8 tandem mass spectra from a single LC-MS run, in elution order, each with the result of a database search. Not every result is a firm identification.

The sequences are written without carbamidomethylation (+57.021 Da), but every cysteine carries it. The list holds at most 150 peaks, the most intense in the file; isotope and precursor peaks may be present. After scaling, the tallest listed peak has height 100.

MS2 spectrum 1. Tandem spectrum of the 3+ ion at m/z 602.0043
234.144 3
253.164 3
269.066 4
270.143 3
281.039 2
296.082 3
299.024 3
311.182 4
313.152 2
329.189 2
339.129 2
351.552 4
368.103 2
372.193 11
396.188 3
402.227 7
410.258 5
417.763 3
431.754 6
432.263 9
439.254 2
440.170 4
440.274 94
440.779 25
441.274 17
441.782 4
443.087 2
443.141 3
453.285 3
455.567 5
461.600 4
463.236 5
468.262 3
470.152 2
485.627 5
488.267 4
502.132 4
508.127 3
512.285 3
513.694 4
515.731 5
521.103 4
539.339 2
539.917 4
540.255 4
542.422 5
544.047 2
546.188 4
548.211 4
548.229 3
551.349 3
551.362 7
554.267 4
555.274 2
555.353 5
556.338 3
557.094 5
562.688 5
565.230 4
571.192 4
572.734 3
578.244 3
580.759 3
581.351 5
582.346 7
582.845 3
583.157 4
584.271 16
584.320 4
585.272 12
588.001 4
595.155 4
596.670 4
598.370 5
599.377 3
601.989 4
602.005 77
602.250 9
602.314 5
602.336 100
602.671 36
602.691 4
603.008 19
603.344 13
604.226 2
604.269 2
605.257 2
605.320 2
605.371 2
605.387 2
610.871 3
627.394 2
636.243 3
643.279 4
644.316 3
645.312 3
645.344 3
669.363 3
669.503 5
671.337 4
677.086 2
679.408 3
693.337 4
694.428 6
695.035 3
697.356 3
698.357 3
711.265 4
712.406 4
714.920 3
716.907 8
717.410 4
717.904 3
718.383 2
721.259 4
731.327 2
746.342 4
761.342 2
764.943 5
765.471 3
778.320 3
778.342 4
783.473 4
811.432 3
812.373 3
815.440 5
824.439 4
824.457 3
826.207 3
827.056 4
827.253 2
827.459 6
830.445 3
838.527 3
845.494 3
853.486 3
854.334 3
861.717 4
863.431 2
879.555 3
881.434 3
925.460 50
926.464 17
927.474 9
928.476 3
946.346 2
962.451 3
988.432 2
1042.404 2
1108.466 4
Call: TNRPDIIDPAILRPGR (confidence 0.35) / TNRPDILDPALLRPGR (confidence 0.35) / TNRPDLLDPALLRPGR (confidence 0.10)
Annotated peaks (best match): y3+ (329.189), b3+ (372.193), y8++ (440.274), y8++ isotope (440.779), b8++ (463.236), y4-NH3+ (468.262), internal PAILR (551.362), y5-NH3+ (581.351), b5+ (584.271), b5+ isotope (585.272), y5+ (598.370), y5+ isotope (599.377), precursor+++ (602.005), precursor+++ isotope (602.336), precursor+++ 2nd isotope (602.671), precursor+++ 3rd isotope (603.008), y11++ (610.871), a6+ (669.363), y6-NH3+ (694.428), b6+ (697.356), b6+ isotope (698.357), y13++ (716.907), y13++ isotope (717.410), y7-NH3+ (765.471), b15++ (815.440), b8+ (925.460), b8+ isotope (926.464), b8+ 2nd isotope (927.474), b8+ 3rd isotope (928.476)

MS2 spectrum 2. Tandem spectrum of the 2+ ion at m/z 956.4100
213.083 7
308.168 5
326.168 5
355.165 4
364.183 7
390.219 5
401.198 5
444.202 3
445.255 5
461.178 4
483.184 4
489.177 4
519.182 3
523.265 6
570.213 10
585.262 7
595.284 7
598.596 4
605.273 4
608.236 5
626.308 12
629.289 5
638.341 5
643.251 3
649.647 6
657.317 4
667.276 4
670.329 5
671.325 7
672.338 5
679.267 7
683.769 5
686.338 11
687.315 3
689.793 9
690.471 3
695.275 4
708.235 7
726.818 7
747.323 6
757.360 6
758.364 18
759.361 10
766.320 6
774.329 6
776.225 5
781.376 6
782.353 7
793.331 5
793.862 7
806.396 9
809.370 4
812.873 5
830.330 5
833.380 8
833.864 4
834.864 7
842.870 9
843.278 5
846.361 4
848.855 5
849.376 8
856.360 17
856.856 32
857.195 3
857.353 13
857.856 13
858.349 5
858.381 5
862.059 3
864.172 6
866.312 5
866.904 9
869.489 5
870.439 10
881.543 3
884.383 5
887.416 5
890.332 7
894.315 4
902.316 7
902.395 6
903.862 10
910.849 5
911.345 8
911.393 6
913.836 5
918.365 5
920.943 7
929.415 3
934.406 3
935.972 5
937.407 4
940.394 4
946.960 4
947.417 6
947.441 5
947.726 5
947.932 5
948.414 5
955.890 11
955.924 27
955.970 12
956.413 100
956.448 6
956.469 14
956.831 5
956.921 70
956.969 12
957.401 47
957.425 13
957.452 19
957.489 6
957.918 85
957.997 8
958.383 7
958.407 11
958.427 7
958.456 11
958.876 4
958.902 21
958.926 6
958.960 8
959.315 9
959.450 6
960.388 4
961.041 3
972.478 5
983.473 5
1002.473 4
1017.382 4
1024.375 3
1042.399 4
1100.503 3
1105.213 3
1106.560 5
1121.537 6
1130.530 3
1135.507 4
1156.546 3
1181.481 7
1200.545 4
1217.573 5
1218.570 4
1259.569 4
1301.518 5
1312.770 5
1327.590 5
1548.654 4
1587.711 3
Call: TVYGGGCSEMLMAHAVTQ (confidence 0.45)
Annotated peaks: b3+ (364.183), y4-NH3+ (401.198), y6+ (626.308), a7+ (667.276), b7+ (695.275), y7+ (757.360), y15-NH3++ (766.320), b15-H2O++ (774.329), y16++ (856.360), y16++ isotope (856.856), y16++ 2nd isotope (857.353), y16++ 3rd isotope (857.856), y8+ (870.439), b9+ (911.345), precursor-H2O++ (947.417), precursor++ (956.413), y9-H2O+ (983.473), b10-H2O+ (1024.375), b10+ (1042.399), y10+ (1130.530), y11-NH3+ (1200.545), y11+ (1217.573), y11+ isotope (1218.570), y15+ (1548.654)

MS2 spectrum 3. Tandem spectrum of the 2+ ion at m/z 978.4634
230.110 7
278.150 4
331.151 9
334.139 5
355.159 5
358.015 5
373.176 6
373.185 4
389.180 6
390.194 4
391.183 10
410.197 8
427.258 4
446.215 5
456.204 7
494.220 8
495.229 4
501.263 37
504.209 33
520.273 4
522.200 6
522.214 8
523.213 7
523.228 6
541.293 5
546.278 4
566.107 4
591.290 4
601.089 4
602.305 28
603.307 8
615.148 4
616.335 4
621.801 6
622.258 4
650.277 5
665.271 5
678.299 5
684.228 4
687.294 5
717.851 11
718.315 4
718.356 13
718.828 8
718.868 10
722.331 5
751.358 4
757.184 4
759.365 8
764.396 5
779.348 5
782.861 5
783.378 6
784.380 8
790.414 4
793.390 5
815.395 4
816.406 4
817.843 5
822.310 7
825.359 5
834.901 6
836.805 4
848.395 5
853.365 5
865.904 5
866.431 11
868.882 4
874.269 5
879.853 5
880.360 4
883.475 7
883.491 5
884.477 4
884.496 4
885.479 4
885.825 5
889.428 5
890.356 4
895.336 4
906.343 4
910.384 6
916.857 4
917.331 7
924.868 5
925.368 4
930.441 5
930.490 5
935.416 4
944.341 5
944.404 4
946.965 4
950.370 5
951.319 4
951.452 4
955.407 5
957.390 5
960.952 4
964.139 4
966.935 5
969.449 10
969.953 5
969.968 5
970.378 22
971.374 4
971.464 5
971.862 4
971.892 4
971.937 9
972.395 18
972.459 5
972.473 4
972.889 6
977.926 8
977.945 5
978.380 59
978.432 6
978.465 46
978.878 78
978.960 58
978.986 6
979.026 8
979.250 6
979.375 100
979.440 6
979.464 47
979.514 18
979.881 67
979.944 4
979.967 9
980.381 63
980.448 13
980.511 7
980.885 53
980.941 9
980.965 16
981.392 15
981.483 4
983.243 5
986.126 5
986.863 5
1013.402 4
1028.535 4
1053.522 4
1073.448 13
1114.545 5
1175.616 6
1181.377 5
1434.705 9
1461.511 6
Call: TTSTMPYQYPALTPEQK (confidence 0.60)
Annotated peaks: internal PEQ (355.159), b4-H2O+ (373.176), internal PYQ (389.180), b4+ (391.183), internal TPEQ (456.204), a5+ (494.220), y4+ (501.263), b5-H2O+ (504.209), b5+ (522.214), y5+ (602.305), y5+ isotope (603.307), y12++ (717.851), y12++ isotope (718.356), y13++ (783.378), y8+ (883.491), y8+ isotope (884.496), b8+ (910.384), precursor-H2O++ (969.449), precursor-H2O++ isotope (969.953), precursor-NH3++ (969.968), precursor++ (978.465), precursor++ isotope (978.960), y9-H2O+ (1028.535), b9+ (1073.448), y12+ (1434.705)

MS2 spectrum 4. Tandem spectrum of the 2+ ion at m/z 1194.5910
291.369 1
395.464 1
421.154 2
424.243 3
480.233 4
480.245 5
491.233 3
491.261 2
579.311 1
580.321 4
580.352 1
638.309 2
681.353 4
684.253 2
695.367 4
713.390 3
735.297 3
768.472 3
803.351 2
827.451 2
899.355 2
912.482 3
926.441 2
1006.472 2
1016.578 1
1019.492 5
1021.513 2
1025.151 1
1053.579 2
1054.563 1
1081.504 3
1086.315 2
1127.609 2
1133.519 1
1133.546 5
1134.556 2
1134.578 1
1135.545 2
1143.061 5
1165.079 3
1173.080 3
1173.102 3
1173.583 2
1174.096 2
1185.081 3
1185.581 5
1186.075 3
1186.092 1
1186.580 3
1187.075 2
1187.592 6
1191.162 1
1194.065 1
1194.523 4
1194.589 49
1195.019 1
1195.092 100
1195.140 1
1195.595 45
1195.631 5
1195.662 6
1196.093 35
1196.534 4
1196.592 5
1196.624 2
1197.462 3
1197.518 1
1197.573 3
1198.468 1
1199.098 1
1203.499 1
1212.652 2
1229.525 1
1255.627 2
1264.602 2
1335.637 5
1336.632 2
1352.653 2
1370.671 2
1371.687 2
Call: LIGDAAK(+43.01)NQVAMNPQNTVFDAK (confidence 0.40)
Annotated peaks: y4+ (480.245), y5+ (579.311), b7-NH3+ (695.367), b19-H2O++ (1019.492), b10+ (1053.579), y20++ (1081.504), y10+ (1133.546), y10+ isotope (1134.556), b12+ (1255.627), y11+ (1264.602), y12+ (1335.637), y12+ isotope (1336.632), b13-NH3+ (1352.653)

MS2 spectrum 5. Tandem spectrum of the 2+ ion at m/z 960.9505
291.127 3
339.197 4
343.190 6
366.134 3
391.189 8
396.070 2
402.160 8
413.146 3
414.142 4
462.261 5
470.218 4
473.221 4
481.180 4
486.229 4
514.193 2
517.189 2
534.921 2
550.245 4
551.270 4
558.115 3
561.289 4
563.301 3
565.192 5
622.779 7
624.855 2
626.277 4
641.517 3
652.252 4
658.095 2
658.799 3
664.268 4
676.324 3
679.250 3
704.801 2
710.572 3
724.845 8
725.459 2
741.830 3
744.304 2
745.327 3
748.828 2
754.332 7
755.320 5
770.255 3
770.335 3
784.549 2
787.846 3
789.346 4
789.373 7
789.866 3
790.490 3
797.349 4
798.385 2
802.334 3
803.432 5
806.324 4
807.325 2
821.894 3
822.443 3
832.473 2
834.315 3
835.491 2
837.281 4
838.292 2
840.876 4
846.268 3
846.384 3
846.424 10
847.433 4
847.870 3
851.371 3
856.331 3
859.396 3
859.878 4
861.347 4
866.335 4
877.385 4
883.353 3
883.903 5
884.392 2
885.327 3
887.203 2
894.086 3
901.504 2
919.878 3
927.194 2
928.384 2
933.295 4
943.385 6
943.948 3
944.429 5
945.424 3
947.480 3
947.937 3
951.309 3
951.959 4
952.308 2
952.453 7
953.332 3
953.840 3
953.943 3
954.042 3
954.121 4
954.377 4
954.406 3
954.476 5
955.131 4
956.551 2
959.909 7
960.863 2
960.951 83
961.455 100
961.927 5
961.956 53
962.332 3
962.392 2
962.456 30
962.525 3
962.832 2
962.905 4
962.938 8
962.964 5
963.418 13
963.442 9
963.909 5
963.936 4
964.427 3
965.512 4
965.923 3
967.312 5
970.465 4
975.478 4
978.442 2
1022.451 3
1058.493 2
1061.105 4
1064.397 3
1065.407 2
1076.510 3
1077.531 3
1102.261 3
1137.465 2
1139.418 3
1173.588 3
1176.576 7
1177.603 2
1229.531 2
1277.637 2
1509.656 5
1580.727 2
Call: LAGTDGETTTQGLDGLSER (confidence 0.70)
Annotated peaks: b4+ (343.190), y3+ (391.189), y5+ (561.289), b7-H2O+ (626.277), y6+ (676.324), b8+ (745.327), b9+ (846.384), y8+ (846.424), y8+ isotope (847.433), y17-H2O++ (859.878), precursor-H2O++ (951.959), precursor-NH3++ (952.453), precursor++ (960.951), precursor++ isotope (961.455), precursor++ 2nd isotope (961.956), precursor++ 3rd isotope (962.456), y10-NH3+ (1058.493), y11+ (1176.576), y12+ (1277.637)

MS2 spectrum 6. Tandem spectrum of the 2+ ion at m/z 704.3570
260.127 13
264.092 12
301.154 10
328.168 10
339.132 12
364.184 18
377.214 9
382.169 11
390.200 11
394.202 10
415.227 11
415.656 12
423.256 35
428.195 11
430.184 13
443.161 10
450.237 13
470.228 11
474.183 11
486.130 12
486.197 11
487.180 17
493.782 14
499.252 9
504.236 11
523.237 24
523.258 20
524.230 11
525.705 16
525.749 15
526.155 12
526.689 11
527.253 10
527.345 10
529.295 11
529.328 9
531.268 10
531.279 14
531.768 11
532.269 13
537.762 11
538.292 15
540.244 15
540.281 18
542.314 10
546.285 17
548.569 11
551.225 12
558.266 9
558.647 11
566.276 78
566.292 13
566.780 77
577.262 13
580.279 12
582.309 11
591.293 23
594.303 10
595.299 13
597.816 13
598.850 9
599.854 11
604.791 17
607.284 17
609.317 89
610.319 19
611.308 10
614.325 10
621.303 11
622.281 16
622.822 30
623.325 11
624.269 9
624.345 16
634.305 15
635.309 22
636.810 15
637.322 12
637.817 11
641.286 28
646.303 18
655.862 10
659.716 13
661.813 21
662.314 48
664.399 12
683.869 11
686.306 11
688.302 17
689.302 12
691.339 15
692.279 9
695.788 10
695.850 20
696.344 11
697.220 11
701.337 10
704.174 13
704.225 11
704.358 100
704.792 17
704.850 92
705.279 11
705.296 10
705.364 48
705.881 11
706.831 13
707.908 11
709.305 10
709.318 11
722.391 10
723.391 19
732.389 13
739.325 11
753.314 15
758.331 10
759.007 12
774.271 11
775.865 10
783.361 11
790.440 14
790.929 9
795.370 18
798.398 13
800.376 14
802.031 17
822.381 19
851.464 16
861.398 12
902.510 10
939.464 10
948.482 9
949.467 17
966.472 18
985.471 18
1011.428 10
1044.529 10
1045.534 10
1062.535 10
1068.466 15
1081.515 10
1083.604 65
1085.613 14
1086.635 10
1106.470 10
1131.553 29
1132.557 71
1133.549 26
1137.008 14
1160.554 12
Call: YIS(-18.01)PDQLADLYK (confidence 0.60) / YISPD(-18.01)QLADLYK (confidence 0.30)
Annotated peaks (best match): y3+ (423.256), y9-NH3++ (523.258), y9++ (531.768), y9++ isotope (532.269), b5-H2O+ (540.244), y10++ (566.276), y10++ isotope (566.780), y5+ (609.317), y5+ isotope (610.319), y11++ (622.822), y11++ isotope (623.325), b6+ (686.306), y6+ (722.391), y9-H2O+ (1044.529), y9-H2O+ isotope (1045.534), y9+ (1062.535), b10-NH3+ (1081.515), y10+ (1131.553)

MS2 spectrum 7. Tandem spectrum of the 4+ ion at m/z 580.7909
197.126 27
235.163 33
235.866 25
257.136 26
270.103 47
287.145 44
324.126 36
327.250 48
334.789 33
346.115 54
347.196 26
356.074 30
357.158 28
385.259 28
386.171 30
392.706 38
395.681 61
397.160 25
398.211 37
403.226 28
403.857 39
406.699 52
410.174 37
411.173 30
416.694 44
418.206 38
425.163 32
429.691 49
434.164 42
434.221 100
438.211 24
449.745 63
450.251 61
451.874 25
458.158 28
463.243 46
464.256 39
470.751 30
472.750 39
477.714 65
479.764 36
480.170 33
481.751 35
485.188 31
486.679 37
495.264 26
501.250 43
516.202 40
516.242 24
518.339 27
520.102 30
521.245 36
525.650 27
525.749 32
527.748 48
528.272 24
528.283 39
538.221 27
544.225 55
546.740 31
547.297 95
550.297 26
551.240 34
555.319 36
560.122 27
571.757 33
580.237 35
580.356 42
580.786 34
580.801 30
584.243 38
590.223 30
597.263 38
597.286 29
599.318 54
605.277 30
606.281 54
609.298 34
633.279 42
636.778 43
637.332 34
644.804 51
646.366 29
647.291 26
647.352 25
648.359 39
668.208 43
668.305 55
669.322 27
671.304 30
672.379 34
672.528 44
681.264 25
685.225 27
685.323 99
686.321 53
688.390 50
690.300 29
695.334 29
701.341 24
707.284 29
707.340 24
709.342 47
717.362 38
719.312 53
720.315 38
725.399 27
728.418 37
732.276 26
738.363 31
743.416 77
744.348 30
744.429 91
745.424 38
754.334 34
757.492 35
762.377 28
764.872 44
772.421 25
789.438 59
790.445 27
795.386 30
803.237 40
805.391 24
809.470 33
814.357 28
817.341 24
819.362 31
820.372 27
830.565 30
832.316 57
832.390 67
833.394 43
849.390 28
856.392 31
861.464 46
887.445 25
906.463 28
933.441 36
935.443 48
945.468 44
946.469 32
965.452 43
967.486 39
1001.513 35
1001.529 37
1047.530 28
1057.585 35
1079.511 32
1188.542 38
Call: LFTFHADICTLPDTEK(+43.01)QIK (confidence 0.25) / LFTFHADICTLPDTEKQIK(+43.01) (confidence 0.15)
Annotated peaks (best match): b7++ (416.694), precursor++++ (580.786), y10-H2O++ (599.318), y5+ (688.390), b6+ (717.362), y6+ (789.438), y6+ isotope (790.445), b7+ (832.390), b7+ isotope (833.394), y7-NH3+ (887.445), b8+ (945.468), b8+ isotope (946.469), y8+ (1001.513), b10-H2O+ (1188.542)

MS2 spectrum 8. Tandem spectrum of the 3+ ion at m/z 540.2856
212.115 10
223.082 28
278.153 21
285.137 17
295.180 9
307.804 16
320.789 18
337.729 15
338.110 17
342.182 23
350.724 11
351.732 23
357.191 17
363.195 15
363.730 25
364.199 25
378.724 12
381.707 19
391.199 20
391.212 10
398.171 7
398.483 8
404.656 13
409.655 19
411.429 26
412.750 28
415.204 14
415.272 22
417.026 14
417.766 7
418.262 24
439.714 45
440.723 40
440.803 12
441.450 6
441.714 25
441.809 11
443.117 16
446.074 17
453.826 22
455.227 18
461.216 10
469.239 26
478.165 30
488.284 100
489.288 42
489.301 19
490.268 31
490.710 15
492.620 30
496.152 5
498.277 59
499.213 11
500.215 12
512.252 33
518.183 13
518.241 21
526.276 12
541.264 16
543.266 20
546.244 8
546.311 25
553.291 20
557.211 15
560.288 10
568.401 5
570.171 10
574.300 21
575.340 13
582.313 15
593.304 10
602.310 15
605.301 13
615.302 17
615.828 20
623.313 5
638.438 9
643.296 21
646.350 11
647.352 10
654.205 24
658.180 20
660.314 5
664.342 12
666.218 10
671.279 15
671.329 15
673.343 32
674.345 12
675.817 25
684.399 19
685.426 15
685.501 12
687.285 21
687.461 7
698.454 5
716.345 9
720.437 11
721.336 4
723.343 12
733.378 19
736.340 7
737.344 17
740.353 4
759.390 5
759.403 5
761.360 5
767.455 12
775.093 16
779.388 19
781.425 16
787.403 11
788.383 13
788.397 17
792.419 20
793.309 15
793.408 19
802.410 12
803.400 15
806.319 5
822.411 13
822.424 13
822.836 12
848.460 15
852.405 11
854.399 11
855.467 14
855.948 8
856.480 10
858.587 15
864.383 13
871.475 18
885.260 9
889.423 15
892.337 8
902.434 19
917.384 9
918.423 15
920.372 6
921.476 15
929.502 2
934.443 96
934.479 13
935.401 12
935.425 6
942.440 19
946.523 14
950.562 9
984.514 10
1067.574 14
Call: FAGLHFFNPVPLMK with an M+1 precursor (confidence 0.30)
Annotated peaks: y2+ (278.153), y7-NH3++ (391.212), y4+ (488.284), y4+ isotope (489.288), a5+ (498.277), b5+ (526.276), b11-H2O++ (605.301), b6+ (673.343), b6+ isotope (674.345), y6+ (684.399), y7-NH3+ (781.425), b7-H2O+ (802.410), b8+ (934.443)

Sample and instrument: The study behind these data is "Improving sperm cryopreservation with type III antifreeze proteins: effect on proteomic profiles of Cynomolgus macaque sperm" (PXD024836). Sample details: organism: Macaca fascicularis; material: sperm. enzyme=trypsin. Run on timsTOF Pro.